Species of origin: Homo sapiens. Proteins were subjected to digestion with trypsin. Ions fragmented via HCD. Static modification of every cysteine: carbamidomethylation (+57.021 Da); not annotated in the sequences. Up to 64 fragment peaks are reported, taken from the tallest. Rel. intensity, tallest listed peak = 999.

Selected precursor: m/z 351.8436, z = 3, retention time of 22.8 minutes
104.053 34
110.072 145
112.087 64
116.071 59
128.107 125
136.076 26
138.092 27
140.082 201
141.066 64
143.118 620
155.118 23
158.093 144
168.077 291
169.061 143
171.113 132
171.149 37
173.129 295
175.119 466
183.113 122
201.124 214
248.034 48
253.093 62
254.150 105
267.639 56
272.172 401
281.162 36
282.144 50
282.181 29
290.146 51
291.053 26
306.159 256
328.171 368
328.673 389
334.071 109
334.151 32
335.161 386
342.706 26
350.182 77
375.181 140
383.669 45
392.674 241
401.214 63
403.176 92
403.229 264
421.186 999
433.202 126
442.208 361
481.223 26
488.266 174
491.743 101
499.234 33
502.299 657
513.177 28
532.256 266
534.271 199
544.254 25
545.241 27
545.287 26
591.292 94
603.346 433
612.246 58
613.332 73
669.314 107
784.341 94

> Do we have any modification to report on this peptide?
Nope.

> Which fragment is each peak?
143.118	a2
175.119	y1
272.172	y2
335.161	y5^2+
442.208	y7^2+
532.256	y4
392.674	y6^2+
110.072	immonium H
158.093	y1-17
171.113	b2
433.202	y7-18^2+
669.314	y5
491.743	y8^2+
784.341	y6
112.087	immonium R-17
401.214	y3
383.669	y6-18^2+
104.053	immonium M
513.177	internal DHME

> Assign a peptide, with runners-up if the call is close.
AVVDHMEPR
Probability correct: 99%
Also possible: none found

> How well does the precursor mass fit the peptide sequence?
Calculated m/z: 351.8430; error: +1.6 ppm.

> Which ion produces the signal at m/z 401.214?
The ion observed at m/z 401.214 is y3. It represents the last 3 residues (EPR), charge 1+.